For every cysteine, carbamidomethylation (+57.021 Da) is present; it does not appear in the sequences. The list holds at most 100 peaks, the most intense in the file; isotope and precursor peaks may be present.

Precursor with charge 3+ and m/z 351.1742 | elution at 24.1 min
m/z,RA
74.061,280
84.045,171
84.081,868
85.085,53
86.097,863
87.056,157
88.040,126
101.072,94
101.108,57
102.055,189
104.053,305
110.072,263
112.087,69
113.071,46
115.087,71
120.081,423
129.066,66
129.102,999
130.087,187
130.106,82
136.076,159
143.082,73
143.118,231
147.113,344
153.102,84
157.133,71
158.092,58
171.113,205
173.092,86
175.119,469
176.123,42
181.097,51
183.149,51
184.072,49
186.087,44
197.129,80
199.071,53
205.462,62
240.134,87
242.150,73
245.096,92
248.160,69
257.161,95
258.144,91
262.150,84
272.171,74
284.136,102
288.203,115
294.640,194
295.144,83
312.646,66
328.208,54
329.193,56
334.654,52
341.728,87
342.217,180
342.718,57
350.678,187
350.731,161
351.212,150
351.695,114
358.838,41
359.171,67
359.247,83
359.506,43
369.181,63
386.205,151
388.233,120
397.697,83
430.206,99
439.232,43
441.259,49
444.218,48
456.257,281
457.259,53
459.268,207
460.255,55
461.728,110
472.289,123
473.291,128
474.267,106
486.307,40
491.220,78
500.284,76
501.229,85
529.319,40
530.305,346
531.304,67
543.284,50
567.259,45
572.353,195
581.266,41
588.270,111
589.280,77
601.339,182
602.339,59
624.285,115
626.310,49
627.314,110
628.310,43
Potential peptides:
  KQEDFEQK - 75%
Neutral mass: 1050.501 Da
What each peak is: 74.061 -> y1 2+ | 84.045 -> imm. E-H2O | 84.081 -> imm. K-NH3 | 85.085 -> imm. K-NH3 13C | 88.040 -> imm. D | 101.072 -> imm. Q | 101.108 -> a1 | 102.055 -> imm. E | 120.081 -> b2-H2O 2+ | 129.102 -> y1-H2O | 130.087 -> y1-NH3 | 130.106 -> y1-H2O 13C | 147.113 -> y1 | 240.134 -> b2-NH3 | 257.161 -> b2 | 258.144 -> y2-NH3 | 369.181 -> b3-NH3 | 386.205 -> b3 | 501.229 -> b4

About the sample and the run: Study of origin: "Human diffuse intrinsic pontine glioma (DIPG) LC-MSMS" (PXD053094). The sample originates from Homo sapiens. Sample details: material: anti-Flag immunoprecipitate from whole-cell lysate; extract: Flag affinity pull-down, SDS-PAGE gel bands. Protein digestion was performed with trypsin. Data were collected with HCD fragmentation on Q Exactive HF.